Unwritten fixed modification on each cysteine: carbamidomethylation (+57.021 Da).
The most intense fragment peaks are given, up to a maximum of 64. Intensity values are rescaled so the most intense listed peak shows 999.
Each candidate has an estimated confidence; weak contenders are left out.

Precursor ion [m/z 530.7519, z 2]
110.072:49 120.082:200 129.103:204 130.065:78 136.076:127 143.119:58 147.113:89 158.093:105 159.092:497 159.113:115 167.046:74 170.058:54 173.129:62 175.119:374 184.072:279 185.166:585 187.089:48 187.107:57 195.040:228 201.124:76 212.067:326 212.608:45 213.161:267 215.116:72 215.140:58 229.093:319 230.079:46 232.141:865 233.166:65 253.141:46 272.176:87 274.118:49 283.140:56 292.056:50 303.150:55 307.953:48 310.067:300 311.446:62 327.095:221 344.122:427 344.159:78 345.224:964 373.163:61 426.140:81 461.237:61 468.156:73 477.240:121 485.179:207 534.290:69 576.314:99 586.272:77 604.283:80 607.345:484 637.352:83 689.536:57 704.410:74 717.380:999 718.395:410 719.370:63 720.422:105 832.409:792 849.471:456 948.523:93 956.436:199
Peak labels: 175.119 [y1+ +R], 232.141 [y2+ +G], 345.224 [y3+ +I], 717.380 [y5+ +WW], 832.409 [y6+ +D], 229.093 [b2+ +NN], 344.122 [b3+ +D], 158.093 [y1-NH3+], 215.116 [y2-NH3+], 212.067 [b2-NH3+], 327.095 [b3-NH3+], 230.079 [internal-ND], 373.163 [internal-WW], 159.092 [immonium W]
Hits:
1) NNDWWIGR [0.98]
Modified residues: none; Explained intensity: 48%; Precursor neutral mass: 1059.489 Da; Stretches of unproven order: none

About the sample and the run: The sample was prepared from Homo sapiens. Which fragmentation method? HCD.